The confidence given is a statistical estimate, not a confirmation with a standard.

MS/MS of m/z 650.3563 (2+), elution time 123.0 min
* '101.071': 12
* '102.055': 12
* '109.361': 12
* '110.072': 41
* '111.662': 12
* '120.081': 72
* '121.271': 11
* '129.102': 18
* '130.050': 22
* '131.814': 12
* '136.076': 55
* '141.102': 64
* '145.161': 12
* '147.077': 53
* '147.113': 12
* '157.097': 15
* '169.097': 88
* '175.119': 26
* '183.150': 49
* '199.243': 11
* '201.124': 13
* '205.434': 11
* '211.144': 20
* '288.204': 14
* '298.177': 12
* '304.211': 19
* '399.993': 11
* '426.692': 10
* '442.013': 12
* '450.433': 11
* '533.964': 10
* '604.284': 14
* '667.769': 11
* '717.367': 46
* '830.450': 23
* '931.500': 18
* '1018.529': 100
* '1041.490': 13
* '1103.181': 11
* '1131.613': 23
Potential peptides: {"APLSTIINWER": "near certain, 99%"}
Modifications: none
Chemical formula: C59H94N16O17
Calculated mass: 1298.6983 Da
Mass error: -0.2 ppm
Matched intensity: 42%
Cleavages seen: 7 of 10
Termini: one end was not made by the enzyme
Order taken from the database: A1-P2, N8-E10
Peaks accounted for: immonium E (102.055) | a2 (141.102) | b2 (169.097) | y1 (175.119) | PLS internal (298.177) | y4 (604.284) | y5 (717.367) | y6 (830.450) | y7 (931.500) | y8 (1018.529) | y9 (1131.613)

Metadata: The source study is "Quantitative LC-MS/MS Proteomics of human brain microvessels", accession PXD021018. Sample organism: Homo sapiens. The sample: material: brain microvessels; extract: tryptic peptides (FASP). The protease used was trypsin. Acquisition: HCD on Q Exactive HF.